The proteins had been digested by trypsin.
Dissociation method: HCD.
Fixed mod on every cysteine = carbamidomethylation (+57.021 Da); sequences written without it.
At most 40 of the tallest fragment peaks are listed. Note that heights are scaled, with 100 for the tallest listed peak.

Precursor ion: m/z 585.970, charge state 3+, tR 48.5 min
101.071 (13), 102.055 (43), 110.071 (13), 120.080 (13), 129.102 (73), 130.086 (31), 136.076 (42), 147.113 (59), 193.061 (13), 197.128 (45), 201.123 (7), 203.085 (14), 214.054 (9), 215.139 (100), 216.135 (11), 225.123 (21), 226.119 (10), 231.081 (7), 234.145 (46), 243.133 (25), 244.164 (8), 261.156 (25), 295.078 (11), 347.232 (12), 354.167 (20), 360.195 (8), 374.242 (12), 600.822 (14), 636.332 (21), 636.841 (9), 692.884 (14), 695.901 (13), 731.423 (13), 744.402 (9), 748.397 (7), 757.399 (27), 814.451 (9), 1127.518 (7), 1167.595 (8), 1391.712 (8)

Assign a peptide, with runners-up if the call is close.
ELELAHRYFSYLSK
Match confidence: almost certain

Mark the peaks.
y1 at 147.113 | y2 at 234.145 | y3 at 347.232 | y6 at 744.402 | y9^2 at 600.822 | y10^2 at 636.332 | y11^2 at 692.884 | y12^2 at 757.399 | b2 at 243.133 | y1-H2O at 129.102 | y1-NH3 at 130.086 | y2-H2O at 216.135 | y12-H2O^2 at 748.397 | b2-H2O at 225.123 | b3-H2O at 354.167 | b11-H2O at 1391.712 | a1 at 102.055 | a2 at 215.139 | internal-LS at 201.123 | imm. H at 110.071 | imm. F at 120.080 | imm. Y at 136.076